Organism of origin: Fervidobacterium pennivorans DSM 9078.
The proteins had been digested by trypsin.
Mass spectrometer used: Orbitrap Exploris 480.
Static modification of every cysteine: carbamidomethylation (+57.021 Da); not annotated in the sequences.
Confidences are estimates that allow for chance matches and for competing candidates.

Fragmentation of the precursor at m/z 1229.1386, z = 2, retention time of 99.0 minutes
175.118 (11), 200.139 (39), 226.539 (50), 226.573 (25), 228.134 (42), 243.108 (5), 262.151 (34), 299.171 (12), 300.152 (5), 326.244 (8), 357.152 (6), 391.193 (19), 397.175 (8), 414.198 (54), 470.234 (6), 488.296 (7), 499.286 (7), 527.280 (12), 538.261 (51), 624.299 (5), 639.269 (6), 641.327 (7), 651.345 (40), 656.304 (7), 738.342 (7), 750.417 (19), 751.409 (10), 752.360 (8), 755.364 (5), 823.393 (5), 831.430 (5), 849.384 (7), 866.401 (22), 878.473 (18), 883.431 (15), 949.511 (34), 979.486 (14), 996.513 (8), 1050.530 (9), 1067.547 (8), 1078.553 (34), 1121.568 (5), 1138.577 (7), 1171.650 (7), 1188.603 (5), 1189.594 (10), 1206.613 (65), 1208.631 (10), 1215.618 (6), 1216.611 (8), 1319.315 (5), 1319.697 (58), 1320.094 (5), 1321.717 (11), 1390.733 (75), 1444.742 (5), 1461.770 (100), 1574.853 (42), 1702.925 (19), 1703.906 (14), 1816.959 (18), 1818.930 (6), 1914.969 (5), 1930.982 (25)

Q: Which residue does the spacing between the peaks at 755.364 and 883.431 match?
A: Taking the difference yields 128.067, in agreement with glutamine (Q), residue mass 128.059.

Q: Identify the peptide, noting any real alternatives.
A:
1. NIADINNQLAALQEAQVIFESR (confidence 99%)

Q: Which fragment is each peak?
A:
- y(1), 175.118
- a(2), 200.139
- b(2), 228.134
- NQ internal, 243.108
- y(2), 262.151
- b(3), 299.171
- NNQ internal, 357.152
- y(3), 391.193
- b(4)-NH3, 397.175
- b(4), 414.198
- INNQ internal, 470.234
- a(5), 499.286
- b(5), 527.280
- y(4), 538.261
- b(6)-NH3, 624.299
- b(6), 641.327
- y(5), 651.345
- b(7)-NH3, 738.342
- y(6), 750.417
- b(7), 755.364
- b(8)-NH3, 866.401
- y(7), 878.473
- b(8), 883.431
- y(8), 949.511
- b(9)-NH3, 979.486
- b(9), 996.513
- b(10)-NH3, 1050.530
- b(10), 1067.547
- y(9), 1078.553
- b(11)-NH3, 1121.568
- b(11), 1138.577
- y(10)-H2O, 1188.603
- y(10)-NH3, 1189.594
- y(10), 1206.613
- y(11), 1319.697
- y(12), 1390.733
- y(13)-NH3, 1444.742
- y(13), 1461.770
- y(14), 1574.853
- y(15), 1702.925
- y(16), 1816.959
- y(17), 1930.982

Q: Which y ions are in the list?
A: y1, y2, y3, y4, y5, y6, y7, y8, y9, y10, y11, y12, y13, y14, y15, y16 and y17.

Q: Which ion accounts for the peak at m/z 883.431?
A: The ion observed at m/z 883.431 is b(8). It represents the first 8 residues (NIADINNQ), charge 1+.